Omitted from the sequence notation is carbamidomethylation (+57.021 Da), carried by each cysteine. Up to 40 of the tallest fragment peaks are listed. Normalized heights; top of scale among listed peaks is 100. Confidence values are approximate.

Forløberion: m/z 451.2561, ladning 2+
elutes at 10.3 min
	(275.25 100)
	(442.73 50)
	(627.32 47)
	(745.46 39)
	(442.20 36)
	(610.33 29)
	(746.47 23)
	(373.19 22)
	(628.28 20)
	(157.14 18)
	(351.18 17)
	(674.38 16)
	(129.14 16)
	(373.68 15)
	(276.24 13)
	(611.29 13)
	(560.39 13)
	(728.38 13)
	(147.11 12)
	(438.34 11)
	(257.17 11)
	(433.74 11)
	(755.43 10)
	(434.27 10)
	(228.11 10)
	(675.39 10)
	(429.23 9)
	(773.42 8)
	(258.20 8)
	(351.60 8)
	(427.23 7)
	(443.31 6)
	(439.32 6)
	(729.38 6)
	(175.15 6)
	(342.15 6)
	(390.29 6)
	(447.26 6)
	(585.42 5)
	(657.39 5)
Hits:
1. GVANLGDKK (confidence 0.99)
PTMs: none
Calculated monoisotopic mass: 900.5029 Da
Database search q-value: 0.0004
Protein's organism: Prymnesium parvum
Precursor neutral mass: 900.498 Da
Order taken from the database: G1-V2
Annotation:
	(275.25 100) [y2]
	(442.73 50) [prec-H2O++]
	(627.32 47) [b7]
	(745.46 39) [y7]
	(442.20 36) [n/a]
	(610.33 29) [b7-NH3]
	(746.47 23) [y7 isotope]
	(373.19 22) [y3-NH3 or y7++]
	(628.28 20) [b7 isotope]
	(157.14 18) [b2]
	(351.18 17) [n/a]
	(674.38 16) [y6]
	(129.14 16) [a2 or y1-H2O]
	(373.68 15) [n/a]
	(276.24 13) [n/a]
	(611.29 13) [b7-NH3 isotope]
	(560.39 13) [y5]
	(728.38 13) [y7-NH3]
	(147.11 12) [y1]
	(438.34 11) [b5-NH3]
	(257.17 11) [y2-H2O]
	(433.74 11) [n/a]
	(755.43 10) [b8]
	(434.27 10) [n/a]
	(228.11 10) [b3]
	(675.39 10) [n/a]
	(429.23 9) [y4-H2O]
	(773.42 8) [n/a]
	(258.20 8) [n/a]
	(351.60 8) [n/a]
	(427.23 7) [a5]
	(443.31 6) [n/a]
	(439.32 6) [n/a]
	(729.38 6) [y7-NH3 isotope]
	(175.15 6) [n/a]
	(342.15 6) [b4]
	(390.29 6) [y3]
	(447.26 6) [y4]
	(585.42 5) [n/a]
	(657.39 5) [y6-NH3]

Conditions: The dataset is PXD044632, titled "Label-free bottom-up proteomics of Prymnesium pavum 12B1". This sample is of Prymnesium parvum origin. Sample conditions: strain: 12B1; material: lyophilized cell pellet; extract: tryptic peptides (urea/SDS lysate). The digesting enzyme was trypsin. The fragmentation method was CID, and the measurements were made on Orbitrap Fusion. Fragment m/z values are accurate only to about 0.5.